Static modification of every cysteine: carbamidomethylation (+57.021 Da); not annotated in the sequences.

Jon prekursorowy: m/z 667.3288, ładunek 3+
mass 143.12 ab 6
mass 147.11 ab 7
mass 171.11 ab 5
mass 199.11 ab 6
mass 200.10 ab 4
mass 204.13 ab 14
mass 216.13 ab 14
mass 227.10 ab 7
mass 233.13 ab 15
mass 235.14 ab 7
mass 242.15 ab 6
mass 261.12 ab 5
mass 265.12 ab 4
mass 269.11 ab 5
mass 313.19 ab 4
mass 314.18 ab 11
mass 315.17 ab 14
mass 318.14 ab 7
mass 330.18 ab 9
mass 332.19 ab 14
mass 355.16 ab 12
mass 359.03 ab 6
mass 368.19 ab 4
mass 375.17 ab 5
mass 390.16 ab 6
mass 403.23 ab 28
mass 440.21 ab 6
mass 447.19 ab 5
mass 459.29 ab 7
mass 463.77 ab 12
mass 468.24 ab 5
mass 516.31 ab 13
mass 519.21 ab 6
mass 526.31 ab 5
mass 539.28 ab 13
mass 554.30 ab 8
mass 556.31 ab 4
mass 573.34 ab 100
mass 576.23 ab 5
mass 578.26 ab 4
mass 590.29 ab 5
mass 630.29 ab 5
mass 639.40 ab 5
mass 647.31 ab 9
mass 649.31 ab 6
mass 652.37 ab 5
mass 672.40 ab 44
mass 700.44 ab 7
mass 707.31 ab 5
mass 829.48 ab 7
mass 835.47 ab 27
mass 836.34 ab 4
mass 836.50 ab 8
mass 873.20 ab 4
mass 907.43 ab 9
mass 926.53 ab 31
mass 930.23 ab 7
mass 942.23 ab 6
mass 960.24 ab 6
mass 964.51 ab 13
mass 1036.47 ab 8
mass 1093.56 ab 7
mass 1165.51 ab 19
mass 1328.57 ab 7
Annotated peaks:
143.12	int(GL-28)
147.11	y1
171.11	int(GL)
199.11	b2-17
200.10	int(AQ)
204.13	y2
216.13	b2
233.13	int(PY-28)
242.15	int(GLA)
261.12	int(PY)
313.19	int(LAQ)
314.18	y3-18
315.17	y3-17
318.14	int(PYG)
330.18	b3
332.19	y3
375.17	int(NPY)
390.16	int(PYE)
403.23	y4
447.19	int(GPYE)
516.31	y5
519.21	int(PYEE)
556.31	y6-17
573.34	y6
578.26	int(PYGPY)
590.29	b5
630.29	b6-17
647.31	b6
672.40	y7
707.31	int(PYGPYE)
835.47	y8
907.43	b8
964.51	y9
1036.47	b9
1093.56	y10
1165.51	b10
1328.57	b11
Sequences that fit:
  SKNPYGPYEEYVGLAQGK - 99%
Mods: none
Elemental formula: C91H134N22O29
Precursor mass error: -2.1 ppm
Bond coverage: 14 of 17
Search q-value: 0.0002
Protein match: Xylan 1,4-beta-xylosidase (PBR_1276, D8DTM5)
Residues: 249-266
Neutral mass: 1998.965 Da

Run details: Sample: Segatella baroniae B14. Protein extraction, SDS-PAGE, in-gel tryptic digest, STAGE tips; nano-LC (C18, 110 min gradient) on Q Exactive HF-X, label-free quantification with MaxQuant. Conditions of this sample: strain: B14; material: cells; medium: M2-B. Proteins were digested with trypsin. Fragmentation was done with HCD.